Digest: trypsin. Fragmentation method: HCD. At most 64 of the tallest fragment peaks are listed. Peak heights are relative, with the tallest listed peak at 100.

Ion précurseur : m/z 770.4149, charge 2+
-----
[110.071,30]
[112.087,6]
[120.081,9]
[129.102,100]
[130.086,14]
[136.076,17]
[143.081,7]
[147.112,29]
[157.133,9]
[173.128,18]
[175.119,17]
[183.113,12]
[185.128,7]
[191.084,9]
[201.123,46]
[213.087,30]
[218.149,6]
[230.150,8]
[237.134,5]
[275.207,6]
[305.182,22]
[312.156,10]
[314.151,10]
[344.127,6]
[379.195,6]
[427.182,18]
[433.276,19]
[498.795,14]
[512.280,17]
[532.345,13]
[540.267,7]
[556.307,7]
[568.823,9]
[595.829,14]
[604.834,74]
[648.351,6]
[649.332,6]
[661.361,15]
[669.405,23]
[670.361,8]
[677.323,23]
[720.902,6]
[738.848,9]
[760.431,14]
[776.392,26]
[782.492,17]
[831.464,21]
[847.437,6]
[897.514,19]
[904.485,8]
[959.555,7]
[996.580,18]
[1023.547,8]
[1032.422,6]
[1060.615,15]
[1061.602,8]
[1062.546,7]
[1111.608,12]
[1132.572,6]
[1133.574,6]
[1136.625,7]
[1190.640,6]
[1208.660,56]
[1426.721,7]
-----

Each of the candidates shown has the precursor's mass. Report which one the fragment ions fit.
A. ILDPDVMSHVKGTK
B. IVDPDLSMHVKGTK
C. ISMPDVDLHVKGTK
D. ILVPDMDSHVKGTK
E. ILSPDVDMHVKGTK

Option C, ISMPDVDLHVKGTK. The b and y ion matches total 6 for A, 7 for B, 16 for C, 6 for D and 6 for E.

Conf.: 0.99
Peak assignments: H immonium 110.071 | y1-H2O 129.102 | y1-NH3 130.086 | y1 147.112 | a2 173.128 | b2-H2O 183.113 | b2 201.123 | internal PD 213.087 | y2-H2O 230.150 | internal HV 237.134 | y3 305.182 | internal PDV 312.156 | b3-H2O 314.151 | internal MPD 344.127 | internal PDVD 427.182 | y4 433.276 | y9(2+) 498.795 | y5 532.345 | internal PDVDL 540.267 | y10(2+) 556.307 | y11-H2O(2+) 595.829 | y11(2+) 604.834 | y6 669.405 | y12(2+) 670.361 | internal PDVDLH 677.323 | y7 782.492 | y8 897.514 | y9 996.580 | y10 1111.608 | y11-H2O 1190.640 | y11 1208.660 | y13 1426.721